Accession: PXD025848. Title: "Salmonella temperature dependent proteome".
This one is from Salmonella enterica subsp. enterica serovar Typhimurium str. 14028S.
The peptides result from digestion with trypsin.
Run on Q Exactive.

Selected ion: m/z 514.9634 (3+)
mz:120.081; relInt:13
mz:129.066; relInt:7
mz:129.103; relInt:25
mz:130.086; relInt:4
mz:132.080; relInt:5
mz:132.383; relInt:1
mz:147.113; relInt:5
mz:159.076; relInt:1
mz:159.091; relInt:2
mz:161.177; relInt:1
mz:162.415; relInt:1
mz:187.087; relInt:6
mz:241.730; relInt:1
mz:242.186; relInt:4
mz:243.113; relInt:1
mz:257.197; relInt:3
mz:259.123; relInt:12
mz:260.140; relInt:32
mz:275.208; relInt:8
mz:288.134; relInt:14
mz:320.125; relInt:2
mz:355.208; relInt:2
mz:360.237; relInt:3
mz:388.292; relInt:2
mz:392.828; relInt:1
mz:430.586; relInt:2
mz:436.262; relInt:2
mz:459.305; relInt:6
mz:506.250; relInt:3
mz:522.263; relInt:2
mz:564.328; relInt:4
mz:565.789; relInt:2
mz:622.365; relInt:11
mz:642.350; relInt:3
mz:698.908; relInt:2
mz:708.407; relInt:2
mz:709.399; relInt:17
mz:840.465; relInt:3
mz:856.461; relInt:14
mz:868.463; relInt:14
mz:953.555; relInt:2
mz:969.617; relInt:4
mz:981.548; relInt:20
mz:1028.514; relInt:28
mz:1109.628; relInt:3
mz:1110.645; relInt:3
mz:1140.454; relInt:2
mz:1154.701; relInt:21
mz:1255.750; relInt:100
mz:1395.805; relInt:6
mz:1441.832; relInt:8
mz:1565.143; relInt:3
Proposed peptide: TWTGQGRTPAVIKK - confident, 99%
Modified residues: none
Elemental formula: C69H115N21O19
Precursor mass error: +0.4 ppm
Matched intensity: 53%
Backbone bonds with an ion: 7 of 13
Residues whose order the peaks leave open: G4-Q5, G6-V11
Matched peaks:
ion	m/z
y1	147.113
y2	275.208
y3	388.292
y9	969.617
y11	1154.701
y12	1255.750
y13	1441.832
b2	288.134
y1-H2O	129.103
y1-NH3	130.086
y2-H2O	257.197
a2	260.140
TG internal	159.076
IK internal	242.186
RTP internal	355.208
immonium W	159.091
Apparently also in the isolation window: GDFSYVGRK/2 at m/z 514.76, with b3 320.125, y3 360.237, y4 459.305, y5 622.365, y6 709.399